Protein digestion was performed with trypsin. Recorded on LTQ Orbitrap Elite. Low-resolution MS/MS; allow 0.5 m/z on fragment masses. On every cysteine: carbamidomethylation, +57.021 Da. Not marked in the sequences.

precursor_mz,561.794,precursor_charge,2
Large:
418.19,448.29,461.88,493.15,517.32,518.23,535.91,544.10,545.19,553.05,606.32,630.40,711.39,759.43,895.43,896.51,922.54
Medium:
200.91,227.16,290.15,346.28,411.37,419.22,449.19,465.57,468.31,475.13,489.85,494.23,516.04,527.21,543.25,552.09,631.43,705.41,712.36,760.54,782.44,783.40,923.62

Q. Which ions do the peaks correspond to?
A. y2 = 290.15, y3 = 418.19, y4 = 517.32, y5 = 630.40, y6 = 759.43, y7 = 922.54, y7^2 = 461.88, b4 = 493.15, b5 = 606.32, b6 = 705.41, b3-18 = 346.28, prec-18^2 = 553.05, b4+i = 494.23, y4+i = 518.23, y5+i = 631.43, y6+i = 760.54, y7+i = 923.62

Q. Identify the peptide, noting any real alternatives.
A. ISYEIVQDR
Confidence: secure

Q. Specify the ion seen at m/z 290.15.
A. m/z 290.15 is y2: the last 2 residues (DR), charge 1+.

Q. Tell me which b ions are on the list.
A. b4, b5 and b6.